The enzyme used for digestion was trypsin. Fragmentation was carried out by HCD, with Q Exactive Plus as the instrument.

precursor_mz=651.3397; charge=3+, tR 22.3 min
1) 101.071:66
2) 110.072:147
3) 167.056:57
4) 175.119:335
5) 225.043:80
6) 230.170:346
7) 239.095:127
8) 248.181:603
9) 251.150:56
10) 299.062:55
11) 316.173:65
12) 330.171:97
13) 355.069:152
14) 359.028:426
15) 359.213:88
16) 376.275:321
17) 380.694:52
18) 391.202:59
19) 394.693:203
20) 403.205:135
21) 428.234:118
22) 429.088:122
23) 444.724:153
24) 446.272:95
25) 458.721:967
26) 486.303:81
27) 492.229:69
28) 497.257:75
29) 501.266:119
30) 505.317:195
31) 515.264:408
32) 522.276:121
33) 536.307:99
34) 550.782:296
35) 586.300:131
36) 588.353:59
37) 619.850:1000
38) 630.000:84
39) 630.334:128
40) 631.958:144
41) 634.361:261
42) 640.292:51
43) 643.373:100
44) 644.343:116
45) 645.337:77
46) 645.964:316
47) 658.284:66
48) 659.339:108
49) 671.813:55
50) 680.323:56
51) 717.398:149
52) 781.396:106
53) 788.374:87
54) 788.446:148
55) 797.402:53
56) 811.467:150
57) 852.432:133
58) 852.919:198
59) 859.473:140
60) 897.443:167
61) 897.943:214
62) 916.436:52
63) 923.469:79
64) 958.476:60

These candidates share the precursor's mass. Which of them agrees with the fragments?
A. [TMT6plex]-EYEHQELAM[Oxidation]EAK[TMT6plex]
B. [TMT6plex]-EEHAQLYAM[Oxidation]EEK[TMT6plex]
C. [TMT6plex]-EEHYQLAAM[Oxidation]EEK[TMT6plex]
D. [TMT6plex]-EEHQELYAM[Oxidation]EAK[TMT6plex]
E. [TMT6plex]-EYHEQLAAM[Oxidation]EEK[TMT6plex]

Answer E: [TMT6plex]-EYHEQLAAM[Oxidation]EEK[TMT6plex]. Matched b and y ions: 8 for A, 10 for B, 16 for C, 3 for D and 18 for E.

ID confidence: probable, 90%
Peak identities: imm Q at 101.071, imm H at 110.072, tag ion at 230.170, b3²⁺ at 330.171, b1 at 359.213, y1 at 376.275, y4²⁺ at 391.202, b4²⁺ at 394.693, b5²⁺ at 458.721, y2 at 505.317, b6²⁺ at 515.264, b2 at 522.276, b7²⁺ at 550.782, b8²⁺ at 586.300, p-CH4SO³⁺ at 630.000, p-CH4SO³⁺ isotope at 630.334, y3 at 634.361, b3 at 659.339, y4-CH4SO at 717.398, y4 at 781.396, b4 at 788.374, y5 at 852.432, y6-CH4SO at 859.473, b5 at 916.436, y6 at 923.469